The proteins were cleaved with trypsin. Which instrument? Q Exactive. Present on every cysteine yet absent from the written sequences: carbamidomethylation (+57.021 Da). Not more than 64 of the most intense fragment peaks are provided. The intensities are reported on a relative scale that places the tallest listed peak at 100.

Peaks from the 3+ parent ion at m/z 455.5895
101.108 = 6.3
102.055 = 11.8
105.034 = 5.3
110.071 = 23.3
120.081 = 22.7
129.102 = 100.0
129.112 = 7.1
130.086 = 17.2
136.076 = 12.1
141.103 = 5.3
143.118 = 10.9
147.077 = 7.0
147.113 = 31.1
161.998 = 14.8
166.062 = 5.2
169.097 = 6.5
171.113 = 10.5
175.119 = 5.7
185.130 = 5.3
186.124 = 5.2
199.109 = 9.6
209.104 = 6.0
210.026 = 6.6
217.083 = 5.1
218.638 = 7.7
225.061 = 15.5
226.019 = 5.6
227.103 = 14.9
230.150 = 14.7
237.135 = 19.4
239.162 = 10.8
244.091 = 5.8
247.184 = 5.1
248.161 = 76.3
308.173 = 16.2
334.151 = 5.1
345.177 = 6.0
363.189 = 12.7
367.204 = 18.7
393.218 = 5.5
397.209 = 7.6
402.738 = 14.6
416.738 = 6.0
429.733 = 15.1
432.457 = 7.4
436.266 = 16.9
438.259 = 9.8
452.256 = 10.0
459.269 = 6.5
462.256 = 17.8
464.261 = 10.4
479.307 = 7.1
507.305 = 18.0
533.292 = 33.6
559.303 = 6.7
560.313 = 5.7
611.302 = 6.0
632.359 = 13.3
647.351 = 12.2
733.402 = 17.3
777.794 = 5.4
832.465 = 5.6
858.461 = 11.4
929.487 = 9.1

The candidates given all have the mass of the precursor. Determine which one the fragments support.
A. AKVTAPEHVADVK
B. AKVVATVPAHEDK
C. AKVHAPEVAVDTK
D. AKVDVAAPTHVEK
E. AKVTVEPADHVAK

AKVHAPEVAVDTK (C).

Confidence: almost certain, 99%
Identified fragments: 101.11: imm(K); 102.06: imm(E); 110.07: imm(H); 129.10: y1-H2O; 130.09: y1-NH3; 141.10: b3-H2O^2+; 143.12: int. VA-CO; 147.11: y1; 169.10: int. AP; 171.11: int. VA; 199.11: int. PE-CO; 209.10: int. HA; 217.08: int. DT; 218.64: b4^2+; 227.10: int. PE; 230.15: y2-H2O; 237.14: int. VH; 248.16: y2; 308.17: y6-NH3^2+; 345.18: y3-H2O; 363.19: y3; 367.20: b7^2+; 397.21: int. APEV; 416.74: b8^2+; 429.73: y8^2+; 436.27: b4; 452.26: b9^2+; 462.26: y4; 479.31: a5; 507.31: b5; 533.29: y5; 559.30: b11^2+; 611.30: int. PEVAVD; 632.36: y6; 733.40: b7; 832.47: b8; 858.46: y8; 929.49: y9